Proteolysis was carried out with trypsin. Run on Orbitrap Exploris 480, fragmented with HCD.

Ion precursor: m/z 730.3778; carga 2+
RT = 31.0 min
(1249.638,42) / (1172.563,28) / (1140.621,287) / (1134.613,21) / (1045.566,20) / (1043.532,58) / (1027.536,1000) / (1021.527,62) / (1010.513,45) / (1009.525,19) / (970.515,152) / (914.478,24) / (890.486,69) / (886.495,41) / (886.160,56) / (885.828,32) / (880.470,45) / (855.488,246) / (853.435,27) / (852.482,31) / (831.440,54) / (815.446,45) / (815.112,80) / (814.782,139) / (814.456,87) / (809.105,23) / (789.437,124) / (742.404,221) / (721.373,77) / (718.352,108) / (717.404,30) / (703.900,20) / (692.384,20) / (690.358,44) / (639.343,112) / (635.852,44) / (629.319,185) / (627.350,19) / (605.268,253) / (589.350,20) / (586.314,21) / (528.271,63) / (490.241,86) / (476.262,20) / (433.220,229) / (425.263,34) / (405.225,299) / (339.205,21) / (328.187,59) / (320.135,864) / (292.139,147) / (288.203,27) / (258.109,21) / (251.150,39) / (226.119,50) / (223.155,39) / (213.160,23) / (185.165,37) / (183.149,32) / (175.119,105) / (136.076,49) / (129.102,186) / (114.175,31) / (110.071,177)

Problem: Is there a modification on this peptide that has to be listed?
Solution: Yes, modified as follows: cyclisation to pyroglutamate on the N-terminus.

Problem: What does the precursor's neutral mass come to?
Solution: 1458.741 Da [(m/z − 1.00728) × 2].

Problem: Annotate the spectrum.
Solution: y1 (175.119), y2 (288.203), y3 (425.263), y4 (528.271), y5 (629.319), y6 (742.404), y7 (855.488), y8 (970.515), y9 (1027.536), y10 (1140.621), y11(2+) (639.343), b3 (320.135), b4 (433.220), b5 (490.241), b6 (605.268), b7 (718.352), b8 (831.440), b11 (1172.563), y9-H2O (1009.525), y9-NH3 (1010.513), b9-H2O (914.478), a3 (292.139), a4 (405.225), a7 (690.358), precursor-H2O(2+) (721.373), internal HI-CO (223.155), internal HI (251.150), H immonium (110.071)

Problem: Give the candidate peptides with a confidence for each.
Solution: (-17.03)-QAHIGDIITCHIR, probability 0.99

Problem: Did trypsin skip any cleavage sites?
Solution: Zero.

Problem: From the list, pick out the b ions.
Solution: b3, b4, b5, b6, b7, b8 and b11.